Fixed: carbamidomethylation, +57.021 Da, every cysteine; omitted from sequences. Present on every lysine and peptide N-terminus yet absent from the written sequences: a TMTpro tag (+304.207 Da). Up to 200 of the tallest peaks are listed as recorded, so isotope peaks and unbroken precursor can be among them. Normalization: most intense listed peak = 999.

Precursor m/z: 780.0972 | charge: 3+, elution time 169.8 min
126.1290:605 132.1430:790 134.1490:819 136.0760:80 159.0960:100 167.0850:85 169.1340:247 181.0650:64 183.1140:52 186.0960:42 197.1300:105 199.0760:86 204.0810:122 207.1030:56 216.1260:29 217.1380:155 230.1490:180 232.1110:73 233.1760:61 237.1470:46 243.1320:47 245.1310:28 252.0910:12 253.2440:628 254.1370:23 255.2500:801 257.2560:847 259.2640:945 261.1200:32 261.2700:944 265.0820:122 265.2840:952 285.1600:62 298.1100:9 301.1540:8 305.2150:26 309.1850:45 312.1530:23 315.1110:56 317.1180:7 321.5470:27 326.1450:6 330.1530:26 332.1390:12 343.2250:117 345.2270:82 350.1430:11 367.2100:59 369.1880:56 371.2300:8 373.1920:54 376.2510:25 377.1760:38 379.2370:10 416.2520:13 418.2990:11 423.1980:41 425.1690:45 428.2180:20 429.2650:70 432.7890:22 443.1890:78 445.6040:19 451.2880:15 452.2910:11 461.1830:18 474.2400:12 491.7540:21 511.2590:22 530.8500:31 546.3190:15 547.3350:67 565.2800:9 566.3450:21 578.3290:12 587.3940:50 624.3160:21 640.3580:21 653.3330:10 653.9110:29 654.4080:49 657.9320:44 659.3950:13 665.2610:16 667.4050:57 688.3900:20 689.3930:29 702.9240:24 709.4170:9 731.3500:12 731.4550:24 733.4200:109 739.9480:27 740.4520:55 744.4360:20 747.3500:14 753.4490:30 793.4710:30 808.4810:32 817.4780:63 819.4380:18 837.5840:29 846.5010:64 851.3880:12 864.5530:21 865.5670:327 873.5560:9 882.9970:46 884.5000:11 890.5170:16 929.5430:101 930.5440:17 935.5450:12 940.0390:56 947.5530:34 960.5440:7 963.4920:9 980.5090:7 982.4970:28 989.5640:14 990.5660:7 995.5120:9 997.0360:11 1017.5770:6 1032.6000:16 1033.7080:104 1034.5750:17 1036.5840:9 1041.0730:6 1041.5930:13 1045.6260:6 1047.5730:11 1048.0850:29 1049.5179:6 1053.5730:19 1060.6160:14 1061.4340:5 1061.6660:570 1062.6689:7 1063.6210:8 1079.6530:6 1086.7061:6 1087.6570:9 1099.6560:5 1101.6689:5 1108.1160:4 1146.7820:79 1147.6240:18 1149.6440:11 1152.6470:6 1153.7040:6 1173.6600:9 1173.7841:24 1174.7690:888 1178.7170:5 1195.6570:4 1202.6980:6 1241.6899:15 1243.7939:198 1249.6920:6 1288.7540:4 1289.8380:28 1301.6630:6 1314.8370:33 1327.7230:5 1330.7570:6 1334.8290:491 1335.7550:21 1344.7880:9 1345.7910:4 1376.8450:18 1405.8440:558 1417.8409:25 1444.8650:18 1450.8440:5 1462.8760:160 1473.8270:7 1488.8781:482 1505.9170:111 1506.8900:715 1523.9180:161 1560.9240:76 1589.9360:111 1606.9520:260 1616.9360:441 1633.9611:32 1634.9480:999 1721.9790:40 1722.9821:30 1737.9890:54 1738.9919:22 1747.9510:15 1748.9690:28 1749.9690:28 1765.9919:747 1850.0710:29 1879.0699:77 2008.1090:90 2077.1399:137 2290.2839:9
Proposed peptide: LEWLTLMPDAANLDK, 90%
Mods: only the fixed ones | Calculated monoisotopic mass: 2337.2899 Da | Mass error: -8.6 ppm | Matched intensity: 13% | Bond coverage: 10 of 14 | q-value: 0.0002 | Neutral mass: 2337.270 Da
Ions assigned: 566.3450 y2, 793.4710 y4, 935.5450 y6, 1147.6240 y8, 418.2990 b1, 547.3350 b2, 733.4200 b3, 846.5010 b4, 947.5530 b5, 1060.6160 b6, 929.5430 b5-H2O, 1173.6600 b7-H2O, 305.2150 cleaved tag, 126.1290 reporter, 132.1430 reporter, 134.1490 reporter, 930.5440 b5-H2O iso1

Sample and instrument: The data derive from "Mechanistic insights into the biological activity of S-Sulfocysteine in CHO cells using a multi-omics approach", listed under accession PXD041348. Organism of origin: Cricetulus griseus. Sample details: run type: fraction series; strain: CHO-K1 GS; material: cells; extract: tryptic peptides, high pH reversed-phase fraction; fraction: fraction 4. Proteins were proteolysed with trypsin. Spectra were acquired on timsTOF Pro.